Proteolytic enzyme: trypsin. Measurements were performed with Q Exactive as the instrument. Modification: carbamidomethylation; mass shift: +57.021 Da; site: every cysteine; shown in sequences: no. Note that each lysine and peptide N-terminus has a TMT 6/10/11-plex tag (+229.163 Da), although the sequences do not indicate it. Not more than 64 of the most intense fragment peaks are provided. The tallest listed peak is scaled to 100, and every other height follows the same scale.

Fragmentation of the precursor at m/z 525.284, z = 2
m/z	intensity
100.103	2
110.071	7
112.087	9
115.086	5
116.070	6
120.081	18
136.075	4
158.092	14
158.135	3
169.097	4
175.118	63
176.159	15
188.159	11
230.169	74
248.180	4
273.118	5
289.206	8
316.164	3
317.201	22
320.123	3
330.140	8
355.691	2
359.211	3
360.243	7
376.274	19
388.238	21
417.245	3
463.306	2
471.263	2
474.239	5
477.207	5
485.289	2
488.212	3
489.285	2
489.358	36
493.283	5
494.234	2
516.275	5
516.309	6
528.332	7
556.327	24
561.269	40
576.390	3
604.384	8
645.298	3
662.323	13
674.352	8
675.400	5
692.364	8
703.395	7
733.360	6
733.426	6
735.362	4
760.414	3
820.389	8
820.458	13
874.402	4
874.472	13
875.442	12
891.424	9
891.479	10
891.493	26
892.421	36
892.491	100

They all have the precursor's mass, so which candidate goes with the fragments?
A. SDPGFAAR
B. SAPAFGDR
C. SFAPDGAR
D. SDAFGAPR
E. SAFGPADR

B
Ion matches (b and y): 4 for A, 11 for B, 4 for C, 4 for D and 7 for E.

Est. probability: 0.99
Fragment annotation:
* 175.118 = y1 +R
* 494.234 = y4 +FGD
* 662.323 = y6 +PA
* 733.360 = y7 +A
* 317.201 = b1 +S
* 388.238 = b2 +A
* 485.289 = b3 +P
* 556.327 = b4 +A
* 703.395 = b5 +F
* 760.414 = b6 +G
* 875.442 = b7 +D
* 158.092 = y1-NH3
* 273.118 = y2-NH3
* 330.140 = y3-NH3
* 477.207 = y4-NH3
* 645.298 = y6-NH3
* 289.206 = a1
* 360.243 = a2
* 528.332 = a4
* 675.400 = a5
* 516.275 = p-H2O++
* 316.164 = internal PAF
* 320.123 = internal FGD
* 488.212 = internal PAFGD
* 112.087 = imm R-NH3
* 120.081 = imm F
* 230.169 = cleaved tag